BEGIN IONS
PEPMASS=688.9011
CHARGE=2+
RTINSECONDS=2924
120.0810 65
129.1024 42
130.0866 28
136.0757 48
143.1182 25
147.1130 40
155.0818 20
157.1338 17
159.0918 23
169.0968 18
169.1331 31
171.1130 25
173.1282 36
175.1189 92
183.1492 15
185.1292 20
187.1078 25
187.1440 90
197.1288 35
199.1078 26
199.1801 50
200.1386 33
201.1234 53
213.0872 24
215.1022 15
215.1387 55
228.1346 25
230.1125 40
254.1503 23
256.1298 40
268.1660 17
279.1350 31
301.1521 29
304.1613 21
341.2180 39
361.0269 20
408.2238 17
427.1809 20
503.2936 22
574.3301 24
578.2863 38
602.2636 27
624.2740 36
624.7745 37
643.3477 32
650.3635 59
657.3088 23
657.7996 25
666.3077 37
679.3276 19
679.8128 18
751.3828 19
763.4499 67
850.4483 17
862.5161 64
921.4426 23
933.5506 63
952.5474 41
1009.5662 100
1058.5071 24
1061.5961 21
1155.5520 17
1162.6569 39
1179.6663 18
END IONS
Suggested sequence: TITQAVIFINTR (weak) / TITQAVIFLNTR (weak)
Annotation (first sequence):
mz,ion
175.1189,y1
187.1440,a2
763.4499,y6
120.0810,immonium F
862.5161,y7
933.5506,y8
650.3635,y5
215.1387,b2
1162.6569,y10
197.1288,b2-H2O
301.1521,int TQA
503.2936,y4

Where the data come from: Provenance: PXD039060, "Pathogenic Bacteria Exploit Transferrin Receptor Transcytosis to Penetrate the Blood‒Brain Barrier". The sample was obtained from Homo sapiens. The sample: strain: HBMEC (human brain microvascular endothelial cells). Protein cleavage by trypsin. MS instrument: Q Exactive HF | fragmentation: HCD.